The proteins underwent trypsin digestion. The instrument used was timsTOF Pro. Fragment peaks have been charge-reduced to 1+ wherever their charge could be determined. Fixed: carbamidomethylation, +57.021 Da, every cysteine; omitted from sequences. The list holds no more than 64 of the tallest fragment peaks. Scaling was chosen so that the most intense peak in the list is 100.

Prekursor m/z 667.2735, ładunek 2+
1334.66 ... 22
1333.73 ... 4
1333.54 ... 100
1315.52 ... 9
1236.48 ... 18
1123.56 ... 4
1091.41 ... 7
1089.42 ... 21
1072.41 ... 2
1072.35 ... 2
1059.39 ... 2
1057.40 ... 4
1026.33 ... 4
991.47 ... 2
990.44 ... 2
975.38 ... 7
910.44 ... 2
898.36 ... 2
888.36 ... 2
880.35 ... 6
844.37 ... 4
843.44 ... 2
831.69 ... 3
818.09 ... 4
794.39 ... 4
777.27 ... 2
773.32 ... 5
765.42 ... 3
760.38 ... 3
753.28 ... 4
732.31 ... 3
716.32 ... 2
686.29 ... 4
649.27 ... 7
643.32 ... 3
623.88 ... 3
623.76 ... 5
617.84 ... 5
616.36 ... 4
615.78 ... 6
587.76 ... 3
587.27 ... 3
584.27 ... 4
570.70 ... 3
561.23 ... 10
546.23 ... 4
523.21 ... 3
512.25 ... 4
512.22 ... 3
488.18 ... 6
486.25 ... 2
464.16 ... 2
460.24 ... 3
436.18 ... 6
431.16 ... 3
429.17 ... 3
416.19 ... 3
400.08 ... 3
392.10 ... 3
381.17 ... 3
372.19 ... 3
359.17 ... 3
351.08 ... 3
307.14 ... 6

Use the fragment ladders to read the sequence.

The neutral mass is 1332.532 Da for the 2+ precursor at m/z 667.2735.

With water plus a proton (19.018) as the starting point, the y ladder from the C-terminus reads:
y2 307.14: +288.12 = a mass that would fit C(+57.02) + K
y3 436.18: +129.04 = E
y4 523.21: +87.03 = S
y5 686.29: +163.08 = Y
y6 773.32: +87.03 = S
y7 888.36: +115.04 = D
y8 975.38: +87.02 = S
y9 1089.42: +114.04 = N
y10 1236.48: +147.06 = F
From the last y ion up to MH+: 97.06 = P

b series, N-terminal end first, starting from the mass of a proton (1.007):
b? 359.17: +358.16 = a stretch of undetermined residues
b? 561.23: +202.06 = a mass that would fit A + M, or D + S
b? 898.36: +337.13 = a stretch of undetermined residues
Subtracting water and the last b ion from MH+: 417.17 = a stretch of undetermined residues

Reading, N- to C-terminus: PFNSDSYSE[gap 288.12] (unresolved stretches are given as masses).

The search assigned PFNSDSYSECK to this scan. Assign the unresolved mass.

- C(+57.02)K: calculated 288.126, observed 288.12
Calculated mass 1332.529 Da; observed 1332.532 Da.

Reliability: 99%
Annotation:
1333.54 → prec
1089.42 → y_9
1236.48 → y_10
561.23 → b_5
975.38 → y_8
880.35 → b_8-H2O
488.18 → y_8^2
307.14 → y_2
436.18 → y_3
773.32 → y_6
686.29 → y_5
523.21 → y_4
359.17 → b_3
1072.41 → y_9-NH3
898.36 → b_8
888.36 → y_7